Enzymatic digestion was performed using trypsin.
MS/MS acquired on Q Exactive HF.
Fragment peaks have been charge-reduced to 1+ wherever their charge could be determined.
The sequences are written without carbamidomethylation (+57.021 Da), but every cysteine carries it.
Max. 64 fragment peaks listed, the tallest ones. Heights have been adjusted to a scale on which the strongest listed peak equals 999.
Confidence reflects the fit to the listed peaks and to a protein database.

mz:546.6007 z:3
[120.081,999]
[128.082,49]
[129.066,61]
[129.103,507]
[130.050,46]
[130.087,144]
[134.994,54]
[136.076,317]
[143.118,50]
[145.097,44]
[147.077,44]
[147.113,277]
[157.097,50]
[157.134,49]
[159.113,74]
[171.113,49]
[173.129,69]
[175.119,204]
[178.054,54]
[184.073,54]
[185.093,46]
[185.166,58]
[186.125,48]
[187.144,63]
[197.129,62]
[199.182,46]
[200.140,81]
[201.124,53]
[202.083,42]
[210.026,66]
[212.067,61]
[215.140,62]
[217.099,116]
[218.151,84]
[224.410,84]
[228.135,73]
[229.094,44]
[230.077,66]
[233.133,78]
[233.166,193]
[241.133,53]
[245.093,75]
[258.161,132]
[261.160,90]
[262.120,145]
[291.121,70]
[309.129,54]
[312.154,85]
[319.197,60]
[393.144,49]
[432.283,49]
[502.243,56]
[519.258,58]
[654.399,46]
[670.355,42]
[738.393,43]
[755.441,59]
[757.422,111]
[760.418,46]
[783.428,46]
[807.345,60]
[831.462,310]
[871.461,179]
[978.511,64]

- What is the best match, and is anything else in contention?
  FNYDNLNSTHLTAK - confident

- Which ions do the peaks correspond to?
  [(120.081, "immonium F"), (129.103, "y1-H2O"), (130.087, "y1-NH3"), (136.076, "immonium Y"), (147.113, "y1"), (200.140, "y2-H2O"), (201.124, "y2-NH3"), (218.151, "y2"), (245.093, "b2-NH3"), (262.120, "b2"), (319.197, "y3"), (393.144, "internal-NYD"), (432.283, "y4"), (757.422, "y7"), (871.461, "y8")]

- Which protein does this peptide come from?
  Protein PSP1 (PSP1, P50896, Saccharomyces cerevisiae), residues 275 to 288.

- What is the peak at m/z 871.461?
  The ion y8 accounts for m/z 871.461: the last 8 residues (NSTHLTAK), charge 1+.

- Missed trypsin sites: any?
  The peptide contains none.